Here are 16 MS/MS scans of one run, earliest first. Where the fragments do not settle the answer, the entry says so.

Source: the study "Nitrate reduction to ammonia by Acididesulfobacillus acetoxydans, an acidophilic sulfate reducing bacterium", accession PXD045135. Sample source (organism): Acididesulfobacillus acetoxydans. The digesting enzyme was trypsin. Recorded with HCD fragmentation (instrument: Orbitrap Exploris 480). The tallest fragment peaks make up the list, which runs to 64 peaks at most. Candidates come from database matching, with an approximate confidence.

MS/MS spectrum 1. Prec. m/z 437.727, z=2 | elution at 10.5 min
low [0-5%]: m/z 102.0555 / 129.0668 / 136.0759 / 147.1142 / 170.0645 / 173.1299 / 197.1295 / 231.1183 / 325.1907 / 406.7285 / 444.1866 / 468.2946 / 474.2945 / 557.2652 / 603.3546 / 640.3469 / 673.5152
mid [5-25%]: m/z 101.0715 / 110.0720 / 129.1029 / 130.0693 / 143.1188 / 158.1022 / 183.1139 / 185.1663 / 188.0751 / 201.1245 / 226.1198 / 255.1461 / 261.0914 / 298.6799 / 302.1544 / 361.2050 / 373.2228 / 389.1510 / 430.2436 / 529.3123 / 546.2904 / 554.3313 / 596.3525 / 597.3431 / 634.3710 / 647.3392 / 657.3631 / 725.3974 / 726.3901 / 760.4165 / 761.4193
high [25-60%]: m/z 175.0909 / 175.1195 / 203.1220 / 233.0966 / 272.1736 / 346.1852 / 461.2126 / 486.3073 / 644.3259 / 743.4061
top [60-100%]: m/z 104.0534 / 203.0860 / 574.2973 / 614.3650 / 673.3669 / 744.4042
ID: MEQLTPR
Est. probability: 99%
Molecular formula: C36H63N11O12S | Backbone bonds with an ion: 6 of 6 | Precursor neutral mass: 873.439 Da | Stretches of unproven order: none
Identified fragments: 104.05 = immonium M; 614.37 = y5; 233.10 = a2; 743.41 = y6; 486.31 = y4; 272.17 = y2; 175.12 = y1; 101.07 = immonium Q; 255.15 = y2-NH3; 373.22 = y3; 261.09 = b2; 298.68 = y5-H2O(2+); 597.34 = y5-NH3; 725.40 = y6-H2O; 389.15 = b3; 726.39 = y6-NH3; 596.35 = y5-H2O; 102.06 = immonium E; 468.29 = y4-H2O

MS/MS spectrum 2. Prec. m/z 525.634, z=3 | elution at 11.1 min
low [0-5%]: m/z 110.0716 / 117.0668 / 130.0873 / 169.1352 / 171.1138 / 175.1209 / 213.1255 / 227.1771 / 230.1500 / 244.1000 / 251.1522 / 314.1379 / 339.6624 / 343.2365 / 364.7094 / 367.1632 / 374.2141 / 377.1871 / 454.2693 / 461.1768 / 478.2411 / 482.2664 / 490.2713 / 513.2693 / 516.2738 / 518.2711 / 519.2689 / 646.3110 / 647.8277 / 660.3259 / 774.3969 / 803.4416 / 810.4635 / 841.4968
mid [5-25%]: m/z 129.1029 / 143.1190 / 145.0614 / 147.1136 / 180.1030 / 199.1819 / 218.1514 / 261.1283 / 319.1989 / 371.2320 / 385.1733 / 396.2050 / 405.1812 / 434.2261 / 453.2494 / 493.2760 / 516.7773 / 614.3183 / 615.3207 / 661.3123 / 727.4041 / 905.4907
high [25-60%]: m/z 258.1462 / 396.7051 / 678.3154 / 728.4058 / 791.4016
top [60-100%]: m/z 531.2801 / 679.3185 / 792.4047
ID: IHTGIGVSPVHMAKK
Est. probability: 50%
Close rivals: ATPEALRPQFGFLK, probability 10%
Another sequence also explains some of the peaks.
Precursor neutral mass: 1573.880 Da
Identified fragments (first sequence): 615.32 = b12(2+); 129.10 = y1-H2O; 147.11 = y1; 110.07 = immonium H; 130.09 = y1-NH3; 251.15 = b2; 490.27 = y9-NH3(2+); 374.21 = b8-H2O(2+); 810.46 = y7
Further peaks fit a co-eluting peptide: SGIIM[+15.9949]PDTAK (2+, m/z 524.77): 145.06 = b2; 218.15 = y2; 258.15 = b3; 319.20 = y3; 371.23 = b4; 434.23 = y4; 531.28 = y5; 678.32 = y6; 791.40 = y7

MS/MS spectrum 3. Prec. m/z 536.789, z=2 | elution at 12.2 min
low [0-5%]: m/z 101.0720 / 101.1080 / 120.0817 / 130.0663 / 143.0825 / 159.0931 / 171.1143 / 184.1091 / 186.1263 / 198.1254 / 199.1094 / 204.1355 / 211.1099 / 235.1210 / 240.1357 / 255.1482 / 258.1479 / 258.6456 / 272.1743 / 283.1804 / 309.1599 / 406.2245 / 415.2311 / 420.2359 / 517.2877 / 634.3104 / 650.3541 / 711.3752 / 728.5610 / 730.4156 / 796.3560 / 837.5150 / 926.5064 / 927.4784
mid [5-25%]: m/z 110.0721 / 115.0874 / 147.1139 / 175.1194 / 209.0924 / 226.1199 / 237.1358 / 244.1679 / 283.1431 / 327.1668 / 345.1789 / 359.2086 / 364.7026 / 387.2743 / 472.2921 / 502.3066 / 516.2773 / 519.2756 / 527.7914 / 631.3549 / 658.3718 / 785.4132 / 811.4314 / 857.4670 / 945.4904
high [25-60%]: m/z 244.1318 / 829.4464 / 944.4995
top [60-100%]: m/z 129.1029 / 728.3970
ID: DKTPEDLVR
Est. probability: 99%
Molecular formula: C45H77N13O17 | Backbone bonds with an ion: 5 of 8 | Precursor neutral mass: 1071.563 Da | Stretches of unproven order: D1-K2, P4-E5, L7-V8
Identified fragments: 728.40 = y6; 829.45 = y7; 244.13 = b2; 226.12 = b2-H2O; 345.18 = b3; 811.43 = y7-H2O; 364.70 = y6(2+); 327.17 = b3-H2O; 175.12 = y1; 387.27 = y3; 502.31 = y4; 415.23 = y7(2+); 406.22 = y7-H2O(2+); 711.38 = y6-NH3; 171.11 = TP-CO internal; 101.11 = immonium K; 199.11 = TP internal

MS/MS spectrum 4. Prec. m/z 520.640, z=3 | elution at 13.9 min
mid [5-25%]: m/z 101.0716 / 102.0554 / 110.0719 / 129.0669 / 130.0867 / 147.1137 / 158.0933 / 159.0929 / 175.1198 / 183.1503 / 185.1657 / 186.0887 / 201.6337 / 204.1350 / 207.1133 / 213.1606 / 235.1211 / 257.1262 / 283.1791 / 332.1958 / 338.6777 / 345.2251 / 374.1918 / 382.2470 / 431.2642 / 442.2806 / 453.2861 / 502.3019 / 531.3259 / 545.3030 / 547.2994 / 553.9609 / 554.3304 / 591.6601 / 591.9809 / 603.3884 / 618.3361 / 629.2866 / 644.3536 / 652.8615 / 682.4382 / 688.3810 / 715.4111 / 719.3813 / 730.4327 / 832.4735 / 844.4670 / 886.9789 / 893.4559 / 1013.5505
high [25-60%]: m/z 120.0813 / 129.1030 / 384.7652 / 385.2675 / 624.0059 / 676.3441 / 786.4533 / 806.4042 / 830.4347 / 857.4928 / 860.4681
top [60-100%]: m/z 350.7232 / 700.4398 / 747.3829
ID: ARTFAEALPGKVATK
Est. probability: 90%
Molecular formula: C70H118N20O20 | Backbone bonds with an ion: 6 of 14 | Precursor neutral mass: 1558.898 Da | Stretches of unproven order: A1-A5, G10-T14
Identified fragments: 700.44 = y7; 747.38 = b7; 350.72 = y7(2+); 129.10 = y1-H2O; 676.34 = b6; 860.47 = b8; 120.08 = immonium F; 603.39 = y6; 832.47 = a8; 547.30 = b5; 554.33 = PGKVAT internal; 102.06 = immonium E; 147.11 = y1; 453.29 = PGKVA internal; 283.18 = PGK internal; 130.09 = y1-NH3; 374.19 = b7(2+); 382.25 = PGKV internal; 338.68 = b6(2+)
Further peaks fit a co-eluting peptide: GAEHPHLAQKPEVWAVQGK (4+, m/z 521.28): 129.07 = b2; 204.14 = y2; 332.20 = y3; 431.26 = y4; 502.30 = y5; 629.29 = b6; 688.38 = y6; 1013.55 = y9

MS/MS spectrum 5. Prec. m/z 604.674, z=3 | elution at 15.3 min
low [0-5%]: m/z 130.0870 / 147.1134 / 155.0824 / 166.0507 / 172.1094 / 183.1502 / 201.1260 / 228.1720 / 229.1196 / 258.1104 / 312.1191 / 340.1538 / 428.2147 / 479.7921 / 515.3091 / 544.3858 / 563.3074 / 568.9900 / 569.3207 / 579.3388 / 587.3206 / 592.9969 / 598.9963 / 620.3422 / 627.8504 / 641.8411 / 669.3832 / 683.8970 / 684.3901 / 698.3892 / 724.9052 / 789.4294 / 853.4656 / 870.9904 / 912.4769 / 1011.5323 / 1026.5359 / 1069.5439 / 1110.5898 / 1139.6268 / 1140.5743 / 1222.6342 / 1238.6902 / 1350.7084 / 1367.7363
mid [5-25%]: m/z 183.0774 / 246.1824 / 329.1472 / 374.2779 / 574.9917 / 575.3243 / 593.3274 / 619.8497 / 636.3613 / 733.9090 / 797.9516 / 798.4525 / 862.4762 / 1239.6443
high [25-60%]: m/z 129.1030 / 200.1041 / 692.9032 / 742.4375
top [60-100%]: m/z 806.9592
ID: AQEVLNQAREEAVKVK
Est. probability: 99%
Molecular formula: C77H134N24O26 | Backbone bonds with an ion: 12 of 15 | Precursor neutral mass: 1811.000 Da | Stretches of unproven order: R9-E11, A12-V13
Identified fragments: 806.96 = y14(2+); 692.90 = y12(2+); 200.10 = b2; 742.44 = y13(2+); 129.10 = y1-H2O; 183.08 = b2-NH3; 862.48 = y15-NH3(2+); 636.36 = y11(2+); 329.15 = b3; 798.45 = y14-NH3(2+); 246.18 = y2; 797.95 = y14-H2O(2+); 374.28 = y3; 147.11 = y1; 579.34 = y10(2+); 515.31 = y9(2+); 228.17 = y2-H2O; 172.11 = a2; 312.12 = b3-NH3; 428.21 = b4; 684.39 = y12-NH3(2+); 544.39 = y5; 258.11 = QE internal; 683.90 = y12-H2O(2+); 479.79 = y8(2+); 627.85 = y11-NH3(2+); 229.12 = EV internal; 870.99 = y15(2+); 130.09 = y1-NH3; 599.00 = prec-NH3(3+); 201.13 = EV-CO internal

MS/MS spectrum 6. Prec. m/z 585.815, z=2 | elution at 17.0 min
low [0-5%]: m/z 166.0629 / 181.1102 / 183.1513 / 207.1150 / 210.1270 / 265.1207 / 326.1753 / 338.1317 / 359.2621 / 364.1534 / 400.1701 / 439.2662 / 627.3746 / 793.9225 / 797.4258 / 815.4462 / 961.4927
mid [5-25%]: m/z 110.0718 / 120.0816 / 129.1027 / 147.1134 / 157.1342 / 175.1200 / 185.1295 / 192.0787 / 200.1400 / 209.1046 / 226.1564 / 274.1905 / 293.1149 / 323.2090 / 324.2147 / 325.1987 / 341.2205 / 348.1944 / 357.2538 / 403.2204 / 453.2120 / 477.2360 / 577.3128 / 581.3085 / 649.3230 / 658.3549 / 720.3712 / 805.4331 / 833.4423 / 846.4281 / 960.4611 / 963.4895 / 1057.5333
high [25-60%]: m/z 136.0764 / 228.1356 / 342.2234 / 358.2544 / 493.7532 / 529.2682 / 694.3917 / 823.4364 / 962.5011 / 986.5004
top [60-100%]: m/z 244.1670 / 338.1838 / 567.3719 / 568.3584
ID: LAYEIKDYR
Est. probability: 99%
Molecular formula: C54H83N13O16 | Backbone bonds with an ion: 8 of 8 | Precursor neutral mass: 1169.615 Da | Stretches of unproven order: none
Identified fragments: 338.18 = y2; 529.27 = y8(2+); 986.50 = y7; 136.08 = immonium Y; 493.75 = y7(2+); 823.44 = y6; 694.39 = y5; 157.13 = a2; 581.31 = y4; 833.44 = b7; 185.13 = b2; 1057.53 = y8; 477.24 = b4; 175.12 = y1; 453.21 = y3; 348.19 = b3; 403.22 = y6-H2O(2+); 364.15 = AYE internal

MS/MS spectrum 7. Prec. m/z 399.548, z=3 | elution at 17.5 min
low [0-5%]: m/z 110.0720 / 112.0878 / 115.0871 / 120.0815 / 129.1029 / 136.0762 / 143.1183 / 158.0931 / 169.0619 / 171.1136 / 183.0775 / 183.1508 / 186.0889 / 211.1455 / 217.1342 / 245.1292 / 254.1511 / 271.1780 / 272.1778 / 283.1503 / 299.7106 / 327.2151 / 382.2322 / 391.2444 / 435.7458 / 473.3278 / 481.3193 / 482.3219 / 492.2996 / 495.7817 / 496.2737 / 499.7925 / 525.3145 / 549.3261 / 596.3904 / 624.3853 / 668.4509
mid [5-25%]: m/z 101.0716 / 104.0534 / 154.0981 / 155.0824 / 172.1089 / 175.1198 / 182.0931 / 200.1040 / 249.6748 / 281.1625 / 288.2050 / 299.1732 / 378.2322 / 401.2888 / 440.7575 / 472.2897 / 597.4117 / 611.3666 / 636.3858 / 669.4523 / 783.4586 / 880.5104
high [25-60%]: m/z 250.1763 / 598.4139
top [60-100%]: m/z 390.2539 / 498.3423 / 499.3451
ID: MGQPFYLRGK
Est. probability: 90%
Molecular formula: C55H85N15O13S | Backbone bonds with an ion: 4 of 9 | Precursor neutral mass: 1195.622 Da | Stretches of unproven order: M1-Q3, L7-K10
Identified fragments: 104.05 = immonium M; 440.76 = y7(2+); 636.39 = y5; 880.51 = y7; 172.11 = y3-NH3(2+); 101.07 = immonium Q; 783.46 = y6; 129.10 = y1-H2O; 136.08 = immonium Y; 473.33 = y4; 120.08 = immonium F; 496.27 = y8-NH3(2+); 112.09 = immonium R-NH3
Further peaks fit a co-eluting peptide: QAVPLLR (2+, m/z 398.76): 175.12 = y1; 200.10 = b2; 288.21 = y2; 299.17 = b3; 401.29 = y3; 498.34 = y4; 597.41 = y5; 668.45 = y6

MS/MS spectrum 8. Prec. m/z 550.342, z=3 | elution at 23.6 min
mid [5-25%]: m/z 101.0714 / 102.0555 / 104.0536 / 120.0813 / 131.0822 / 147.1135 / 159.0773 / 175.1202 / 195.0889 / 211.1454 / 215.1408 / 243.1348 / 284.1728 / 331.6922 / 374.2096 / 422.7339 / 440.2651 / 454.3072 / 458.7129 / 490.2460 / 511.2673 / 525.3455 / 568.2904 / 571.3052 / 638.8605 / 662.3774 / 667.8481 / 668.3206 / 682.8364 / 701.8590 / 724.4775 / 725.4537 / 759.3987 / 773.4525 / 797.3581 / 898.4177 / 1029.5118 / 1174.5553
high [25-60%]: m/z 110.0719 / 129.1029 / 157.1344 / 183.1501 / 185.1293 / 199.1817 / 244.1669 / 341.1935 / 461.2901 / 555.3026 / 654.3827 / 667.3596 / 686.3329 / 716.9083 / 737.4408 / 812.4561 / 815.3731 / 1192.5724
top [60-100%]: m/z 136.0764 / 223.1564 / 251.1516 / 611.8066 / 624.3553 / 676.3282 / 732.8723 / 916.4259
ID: LLQKALGISAEAPLPK
Est. probability: 90%
Molecular formula: C76H133N19O21 | Backbone bonds with an ion: 7 of 15 | Precursor neutral mass: 1648.004 Da | Stretches of unproven order: L1-G7, S9-A10, P13-L14
Identified fragments: 654.38 = y6; 244.17 = y2; 812.46 = y8; 199.18 = a2; 129.10 = y1-H2O; 454.31 = y4; 724.48 = b7; 525.35 = y5; 102.06 = immonium E; 101.07 = immonium Q; 147.11 = y1

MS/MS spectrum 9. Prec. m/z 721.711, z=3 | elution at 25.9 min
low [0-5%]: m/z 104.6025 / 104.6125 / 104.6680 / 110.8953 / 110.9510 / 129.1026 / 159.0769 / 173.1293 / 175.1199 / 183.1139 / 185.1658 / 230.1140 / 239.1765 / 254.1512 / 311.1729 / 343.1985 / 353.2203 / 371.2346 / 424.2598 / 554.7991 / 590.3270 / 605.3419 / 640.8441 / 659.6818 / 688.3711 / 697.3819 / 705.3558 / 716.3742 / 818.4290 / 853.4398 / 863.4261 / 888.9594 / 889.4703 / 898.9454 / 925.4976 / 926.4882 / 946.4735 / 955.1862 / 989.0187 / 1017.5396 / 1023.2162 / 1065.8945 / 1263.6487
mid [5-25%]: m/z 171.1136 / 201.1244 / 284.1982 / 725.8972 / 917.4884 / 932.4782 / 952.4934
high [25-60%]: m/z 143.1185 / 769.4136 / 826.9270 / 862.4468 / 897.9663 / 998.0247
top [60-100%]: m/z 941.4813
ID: ADQEFKGKIEQALDNSTLR
Est. probability: 90%
Molecular formula: C92H151N27O33 | Backbone bonds with an ion: 7 of 18 | Precursor neutral mass: 2162.111 Da | Stretches of unproven order: A1-D2, Q3-I9, E10-Q11, N15-L18
Identified fragments: 989.02 = y17(2+); 175.12 = y1; 889.47 = y8; 818.43 = y7; 590.33 = y5; 705.36 = y6; 371.23 = y3-H2O; 159.08 = a2; 1017.54 = b9; 659.68 = y17(3+)

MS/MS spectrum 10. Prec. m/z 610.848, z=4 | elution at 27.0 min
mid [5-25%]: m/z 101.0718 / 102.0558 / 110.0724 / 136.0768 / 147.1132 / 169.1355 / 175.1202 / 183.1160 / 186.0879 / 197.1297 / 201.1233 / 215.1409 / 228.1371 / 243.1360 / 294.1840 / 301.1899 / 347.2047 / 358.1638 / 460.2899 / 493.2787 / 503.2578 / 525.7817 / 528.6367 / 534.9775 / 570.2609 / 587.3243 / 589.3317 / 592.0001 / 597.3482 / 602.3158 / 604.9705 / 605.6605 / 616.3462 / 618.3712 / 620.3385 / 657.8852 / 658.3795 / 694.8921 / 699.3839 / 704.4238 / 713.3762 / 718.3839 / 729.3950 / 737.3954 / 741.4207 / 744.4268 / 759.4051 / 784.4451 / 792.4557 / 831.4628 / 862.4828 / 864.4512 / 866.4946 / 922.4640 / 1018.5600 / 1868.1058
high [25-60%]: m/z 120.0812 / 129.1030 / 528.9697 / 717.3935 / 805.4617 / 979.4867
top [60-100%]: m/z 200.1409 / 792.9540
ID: KRLDSLTKPQGSLGQLEEIATR
Est. probability: 90%
Molecular formula: C104H182N32O35 | Backbone bonds with an ion: 7 of 21 | Precursor neutral mass: 2439.363 Da | Stretches of unproven order: K1-G14, A20-T21
Identified fragments: 805.46 = b15(2+); 718.38 = y6; 175.12 = y1; 102.06 = immonium E; 831.46 = y7; 741.42 = b14(2+); 101.07 = immonium Q; 460.29 = y4; 589.33 = y5; 347.20 = y3

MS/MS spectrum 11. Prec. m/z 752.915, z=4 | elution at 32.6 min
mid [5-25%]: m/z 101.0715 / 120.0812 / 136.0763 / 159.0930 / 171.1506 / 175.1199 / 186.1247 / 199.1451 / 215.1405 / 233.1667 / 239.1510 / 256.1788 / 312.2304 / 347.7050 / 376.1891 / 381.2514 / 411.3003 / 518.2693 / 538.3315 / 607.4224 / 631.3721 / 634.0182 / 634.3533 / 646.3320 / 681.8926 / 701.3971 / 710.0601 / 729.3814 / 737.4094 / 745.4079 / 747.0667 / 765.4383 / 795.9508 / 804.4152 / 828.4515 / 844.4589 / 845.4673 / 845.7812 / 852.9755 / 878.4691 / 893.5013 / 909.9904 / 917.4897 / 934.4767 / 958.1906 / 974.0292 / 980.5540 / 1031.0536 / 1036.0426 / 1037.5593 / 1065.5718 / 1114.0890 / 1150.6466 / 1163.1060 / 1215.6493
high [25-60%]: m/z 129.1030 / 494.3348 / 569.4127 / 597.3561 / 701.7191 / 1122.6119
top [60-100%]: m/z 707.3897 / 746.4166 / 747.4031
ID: VVLVPANSVLNIRNDQGEVFVVQNGTAR
Est. probability: 90%
Molecular formula: C131H218N40O41 | Backbone bonds with an ion: 10 of 27 | Precursor neutral mass: 3007.631 Da | Stretches of unproven order: P5-A6, N7-V9, L10-F20, N24-A27
Identified fragments: 120.08 = immonium F; 312.23 = b3; 745.41 = y7; 646.33 = y6; 199.15 = b2; 844.46 = y8; 175.12 = y1; 171.15 = a2; 101.07 = immonium Q; 1215.65 = y22(2+); 1065.57 = y19(2+); 411.30 = b4; 518.27 = y5
Further peaks fit a co-eluting peptide: VRPPFPAQSGLWGKPTNINNVETWANVPHILRR (5+, m/z 753.82): 256.18 = b2; 597.36 = b5; 893.50 = b8; 1037.56 = b10; 1150.65 = b11

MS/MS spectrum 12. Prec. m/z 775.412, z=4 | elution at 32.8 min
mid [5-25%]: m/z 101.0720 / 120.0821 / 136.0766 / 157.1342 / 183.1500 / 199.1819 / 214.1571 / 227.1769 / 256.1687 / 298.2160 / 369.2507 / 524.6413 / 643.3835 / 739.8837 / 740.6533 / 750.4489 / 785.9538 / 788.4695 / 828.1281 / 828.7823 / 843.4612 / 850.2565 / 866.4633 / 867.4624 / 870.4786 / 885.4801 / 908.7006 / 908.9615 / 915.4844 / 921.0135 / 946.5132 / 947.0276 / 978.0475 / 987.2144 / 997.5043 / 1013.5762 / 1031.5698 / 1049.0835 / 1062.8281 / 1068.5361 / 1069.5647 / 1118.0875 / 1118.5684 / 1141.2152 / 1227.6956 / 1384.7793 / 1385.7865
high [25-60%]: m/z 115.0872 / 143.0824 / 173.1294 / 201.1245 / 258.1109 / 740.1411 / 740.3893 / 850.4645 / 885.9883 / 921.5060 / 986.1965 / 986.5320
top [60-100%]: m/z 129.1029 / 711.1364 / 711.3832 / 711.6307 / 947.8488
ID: AADPFDLRIEGPMDAGSKEGQLEALKALR
Est. probability: 90%
Molecular formula: C134H220N38O44S | Backbone bonds with an ion: 9 of 28 | Precursor neutral mass: 3097.619 Da | Stretches of unproven order: L7-M13, G16-K18, E19-R29
Identified fragments: 711.38 = y26(4+)+i; 711.63 = y26(4+)+2i; 947.85 = y26(3+); 711.14 = y26(4+); 986.53 = y27(3+)+i; 143.08 = b2; 258.11 = b3; 115.09 = a2; 986.20 = y27(3+); 785.95 = y15(2+); 843.46 = y16(2+); 828.13 = y23(3+); 915.48 = y25(3+); 866.46 = y24(3+); 750.45 = y14(2+); 101.07 = immonium Q; 1227.70 = y11; 120.08 = immonium F

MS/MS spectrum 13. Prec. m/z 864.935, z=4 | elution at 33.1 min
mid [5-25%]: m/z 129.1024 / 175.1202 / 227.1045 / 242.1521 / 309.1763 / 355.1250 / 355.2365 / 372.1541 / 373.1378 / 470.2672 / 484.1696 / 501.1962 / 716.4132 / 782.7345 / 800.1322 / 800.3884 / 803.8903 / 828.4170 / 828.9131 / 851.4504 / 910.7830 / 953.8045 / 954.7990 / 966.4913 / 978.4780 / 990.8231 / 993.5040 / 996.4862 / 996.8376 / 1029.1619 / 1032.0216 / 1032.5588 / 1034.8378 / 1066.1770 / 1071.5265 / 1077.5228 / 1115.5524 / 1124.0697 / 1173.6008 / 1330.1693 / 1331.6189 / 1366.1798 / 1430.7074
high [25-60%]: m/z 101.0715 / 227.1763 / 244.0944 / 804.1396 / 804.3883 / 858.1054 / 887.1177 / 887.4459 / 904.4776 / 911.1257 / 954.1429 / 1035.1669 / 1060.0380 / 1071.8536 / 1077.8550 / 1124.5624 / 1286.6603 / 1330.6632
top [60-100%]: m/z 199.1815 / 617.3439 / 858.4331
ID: LIQDQEASPEVQGMFKHLEEDKGMVPPTFR
Est. probability: 99%
Molecular formula: C152H238N40O48S2 | Backbone bonds with an ion: 16 of 29 | Precursor neutral mass: 3455.711 Da | Stretches of unproven order: P9-E10, G13-K16, H17-D21, G23-M24, P26-F29
Identified fragments: 858.43 = y22(3+)+i; 617.34 = y5; 199.18 = a2; 858.11 = y22(3+); 887.45 = y8-NH3; 911.13 = y24(3+)+i; 1286.66 = y22(2+); 101.07 = immonium Q; 1035.17 = y27(3+)+i; 904.48 = y8; 227.18 = b2; 244.09 = QD internal; 1124.56 = y19(2+)+i; 954.14 = y25(3+)+i; 1077.86 = y28(3+)+i; 1060.04 = y18(2+); 1330.66 = y23(2+)+i; 887.12 = y23(3+); 910.78 = y24(3+); 355.13 = DQE-H2O internal; 1034.84 = y27(3+); 1124.07 = y19(2+); 1115.55 = y19-NH3(2+); 1330.17 = y23(2+); 828.91 = y14(2+)+i; 355.24 = b3; 953.80 = y25(3+); 716.41 = y6; 1032.56 = y9; 828.42 = y14(2+); 309.18 = y5(2+); 373.14 = DQE internal; 996.49 = y26(3+); 175.12 = y1; 470.27 = b4; 1173.60 = y20(2+); 372.15 = QDQ internal; 501.20 = QDQE internal; 1077.52 = y28(3+); 227.10 = PE internal; 242.15 = IQ internal; 782.73 = y20(3+)

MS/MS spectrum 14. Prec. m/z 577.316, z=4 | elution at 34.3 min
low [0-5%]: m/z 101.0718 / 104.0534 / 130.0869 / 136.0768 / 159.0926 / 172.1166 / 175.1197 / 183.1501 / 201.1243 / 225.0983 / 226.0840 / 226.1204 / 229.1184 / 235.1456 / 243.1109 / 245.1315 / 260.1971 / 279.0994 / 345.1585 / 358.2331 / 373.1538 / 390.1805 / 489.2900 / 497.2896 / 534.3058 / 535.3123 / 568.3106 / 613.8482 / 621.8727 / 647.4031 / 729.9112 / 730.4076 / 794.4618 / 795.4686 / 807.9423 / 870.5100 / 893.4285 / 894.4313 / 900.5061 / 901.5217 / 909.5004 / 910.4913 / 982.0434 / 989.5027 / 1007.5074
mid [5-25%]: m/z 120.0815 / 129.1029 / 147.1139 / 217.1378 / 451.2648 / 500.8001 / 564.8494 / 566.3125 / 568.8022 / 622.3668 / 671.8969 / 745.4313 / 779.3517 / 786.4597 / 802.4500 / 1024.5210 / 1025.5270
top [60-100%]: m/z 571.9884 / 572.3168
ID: MLVYDIISEPIKIHHLAEGK
Est. probability: 90%
Molecular formula: C106H172N26O29S | Backbone bonds with an ion: 7 of 19 | Precursor neutral mass: 2305.235 Da | Stretches of unproven order: M1-L2, D5-I6, S8-E9, P10-G19
Identified fragments: 129.10 = y1-H2O; 147.11 = y1; 217.14 = a2; 786.46 = y14(2+); 130.09 = y1-NH3; 730.41 = y13(2+)+i; 245.13 = b2; 136.08 = immonium Y; 621.87 = y11(2+); 729.91 = y13(2+); 900.51 = y16(2+); 104.05 = immonium M; 982.04 = y17(2+)

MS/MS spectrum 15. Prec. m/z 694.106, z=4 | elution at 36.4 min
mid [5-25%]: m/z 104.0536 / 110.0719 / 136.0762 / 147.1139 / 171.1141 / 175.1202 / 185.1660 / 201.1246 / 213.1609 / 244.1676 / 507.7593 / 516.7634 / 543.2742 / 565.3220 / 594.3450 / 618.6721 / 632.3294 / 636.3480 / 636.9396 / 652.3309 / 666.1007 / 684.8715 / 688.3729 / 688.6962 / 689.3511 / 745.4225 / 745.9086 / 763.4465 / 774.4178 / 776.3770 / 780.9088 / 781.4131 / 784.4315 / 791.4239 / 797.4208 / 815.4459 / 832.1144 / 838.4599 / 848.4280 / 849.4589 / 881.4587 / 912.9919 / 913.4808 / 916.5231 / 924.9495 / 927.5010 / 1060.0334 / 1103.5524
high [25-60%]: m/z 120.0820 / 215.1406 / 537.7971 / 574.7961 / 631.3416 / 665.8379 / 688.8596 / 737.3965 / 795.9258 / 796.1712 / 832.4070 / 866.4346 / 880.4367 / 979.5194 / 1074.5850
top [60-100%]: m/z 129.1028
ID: AVAVSDIPAEEMALDIGPASAERFASR
Est. probability: 90%
Molecular formula: C119H193N33O41S | Backbone bonds with an ion: 8 of 26 | Precursor neutral mass: 2772.395 Da | Stretches of unproven order: A1-V2, A3-D6, I7-M12, A13-L14, G17-E22, R23-S26
Identified fragments: 574.80 = y11(2+); 688.86 = y13(2+); 120.08 = immonium F; 631.34 = y12(2+); 543.27 = b6; 104.05 = immonium M; 781.41 = y15(2+)+i; 780.91 = y15(2+); 171.11 = b2; 636.35 = y5; 175.12 = y1

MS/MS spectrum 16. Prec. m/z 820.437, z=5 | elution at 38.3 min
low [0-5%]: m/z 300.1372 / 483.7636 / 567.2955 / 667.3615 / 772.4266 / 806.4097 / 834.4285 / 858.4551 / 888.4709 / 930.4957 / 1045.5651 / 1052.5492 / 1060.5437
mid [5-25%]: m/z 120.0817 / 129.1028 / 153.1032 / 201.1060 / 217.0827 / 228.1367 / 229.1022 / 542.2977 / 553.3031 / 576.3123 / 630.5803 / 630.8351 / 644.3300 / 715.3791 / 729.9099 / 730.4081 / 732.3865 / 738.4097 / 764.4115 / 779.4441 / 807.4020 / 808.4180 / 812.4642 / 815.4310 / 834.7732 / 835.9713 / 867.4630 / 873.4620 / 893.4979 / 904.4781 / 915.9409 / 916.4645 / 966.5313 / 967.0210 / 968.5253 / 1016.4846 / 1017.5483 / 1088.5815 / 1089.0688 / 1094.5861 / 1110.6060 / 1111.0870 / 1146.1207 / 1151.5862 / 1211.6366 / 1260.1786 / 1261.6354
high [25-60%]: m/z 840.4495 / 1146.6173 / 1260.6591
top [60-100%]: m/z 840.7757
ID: KAGPSTPVEVQGLSEVPMAGETFDIVSDEKLARQIATAR
Est. probability: 90%
Molecular formula: C177H293N49O60S | Backbone bonds with an ion: 18 of 38 | Precursor neutral mass: 4097.149 Da | Stretches of unproven order: K1-T6, P7-V8, L13-S14, G20-E21, S27-R39
Identified fragments: 840.45 = y23(3+); 1146.62 = y21(2+)+i; 1146.12 = y21(2+); 867.46 = b9; 1110.61 = y20(2+); 1260.18 = y23(2+); 1017.55 = y18(2+); 966.53 = b10; 576.31 = b12(2+); 542.30 = b6; 893.50 = y16(2+); 764.41 = y21(3+); 1151.59 = b12; 779.44 = y14(2+); 730.41 = y13(2+)+i; 873.46 = y24(3+); 835.97 = y15(2+); 553.30 = PVEVQ internal; 1211.64 = y22(2+); 732.39 = b15-NH3(2+); 967.02 = y17(2+); 738.41 = b8; 916.46 = y25(3+); 729.91 = y13(2+); 1094.59 = b11; 904.48 = b18(2+); 120.08 = immonium F; 300.14 = PMA internal; 483.76 = b10(2+); 567.30 = b12-H2O(2+); 667.36 = b14-H2O(2+)